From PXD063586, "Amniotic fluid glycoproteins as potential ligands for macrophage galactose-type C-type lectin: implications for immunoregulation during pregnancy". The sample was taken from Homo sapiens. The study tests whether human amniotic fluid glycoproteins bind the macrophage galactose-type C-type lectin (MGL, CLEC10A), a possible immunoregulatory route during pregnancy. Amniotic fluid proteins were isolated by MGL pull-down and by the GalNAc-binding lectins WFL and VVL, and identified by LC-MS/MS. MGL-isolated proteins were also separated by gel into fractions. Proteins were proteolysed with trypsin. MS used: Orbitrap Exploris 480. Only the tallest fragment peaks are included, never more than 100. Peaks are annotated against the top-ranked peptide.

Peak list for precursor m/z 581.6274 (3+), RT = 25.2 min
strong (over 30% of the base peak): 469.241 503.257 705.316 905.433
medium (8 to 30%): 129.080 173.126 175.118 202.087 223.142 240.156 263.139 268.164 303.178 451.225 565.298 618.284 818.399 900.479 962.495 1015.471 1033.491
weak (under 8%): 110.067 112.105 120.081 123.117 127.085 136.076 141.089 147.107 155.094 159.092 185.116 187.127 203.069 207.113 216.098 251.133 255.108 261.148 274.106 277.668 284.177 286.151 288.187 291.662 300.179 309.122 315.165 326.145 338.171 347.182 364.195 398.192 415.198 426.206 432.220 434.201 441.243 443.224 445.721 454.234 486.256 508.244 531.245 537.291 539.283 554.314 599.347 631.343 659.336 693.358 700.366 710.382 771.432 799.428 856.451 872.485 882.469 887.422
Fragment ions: {"175.118": "y(1)+ +R", "303.178": "y(2)+ +Q", "432.220": "y(3)+ +E", "503.257": "y(4)+ +A", "618.284": "y(5)+ +D", "705.316": "y(6)+ +S", "818.399": "y(7)+ +I", "905.433": "y(8)+ +S", "1033.491": "y(9)+ +Q", "268.164": "b(2)+ +(+26)-QI", "469.241": "b(4)+ +SN", "710.382": "b(6)+ +LQ", "286.151": "y(2)-NH3+", "415.198": "y(3)-NH3+", "887.422": "y(8)-H2O+", "1015.471": "y(9)-H2O+", "508.244": "y(9)-H2O++", "338.171": "b(3)-NH3+", "451.225": "b(4)-H2O+", "565.298": "b(5)-NH3+", "693.358": "b(6)-NH3+", "127.085": "a(1)+", "441.243": "a(4)+", "216.098": "int QS", "315.165": "int ISN", "443.224": "int SNLQ"}
Ranking:
1. (+26)-QISNLQQSISDAEQR (good)
Calculated monoisotopic mass: 1741.8595 Da
Intensity explained: 60%
Backbone bonds with an ion: 11 of 14
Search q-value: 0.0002
Organism: Homo sapiens